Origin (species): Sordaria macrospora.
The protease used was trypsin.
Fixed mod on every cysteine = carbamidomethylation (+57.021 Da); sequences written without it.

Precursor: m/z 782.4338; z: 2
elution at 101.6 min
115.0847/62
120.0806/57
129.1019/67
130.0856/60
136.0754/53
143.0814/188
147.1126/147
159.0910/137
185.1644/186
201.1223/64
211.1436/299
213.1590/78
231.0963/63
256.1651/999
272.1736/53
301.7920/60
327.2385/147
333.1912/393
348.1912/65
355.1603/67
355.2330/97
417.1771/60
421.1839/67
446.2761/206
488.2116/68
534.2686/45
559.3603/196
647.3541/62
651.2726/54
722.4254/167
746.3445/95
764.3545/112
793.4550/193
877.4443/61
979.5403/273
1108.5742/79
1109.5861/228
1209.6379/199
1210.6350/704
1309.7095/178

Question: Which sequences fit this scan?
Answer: AALVTEWAYLLWK
Estimated probability: 0.99
Lower-ranked matches: n/a

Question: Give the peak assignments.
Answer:
256.1651 → b3
333.1912 → y2
979.5403 → y7
446.2761 → y3
1209.6379 → y9
559.3603 → y4
793.4550 → y6
143.0814 → b2
185.1644 → int LV-CO
722.4254 → y5
327.2385 → a4
147.1126 → y1
159.0910 → W immonium
355.2330 → b4
1108.5742 → y8
213.1590 → int LV
488.2116 → int TEWA
421.1839 → int WAY
129.1019 → y1-H2O
348.1912 → int AYL
201.1223 → int VT
231.0963 → int TE
115.0847 → a2
130.0856 → y1-NH3
417.1771 → int TEW
136.0754 → Y immonium
534.2686 → int WAYL

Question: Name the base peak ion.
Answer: m/z 256.1651 represents b3, namely the first 3 residues (AAL), charge 1+.

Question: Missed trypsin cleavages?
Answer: The peptide contains none.

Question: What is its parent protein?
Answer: Pre-mRNA-processing factor 39 (SMACR_04574, A0A8S9A5R6), residues 420 to 432.

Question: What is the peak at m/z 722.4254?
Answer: The peak at m/z 722.4254 comes from y5, that is, the last 5 residues (YLLWK), charge 1+.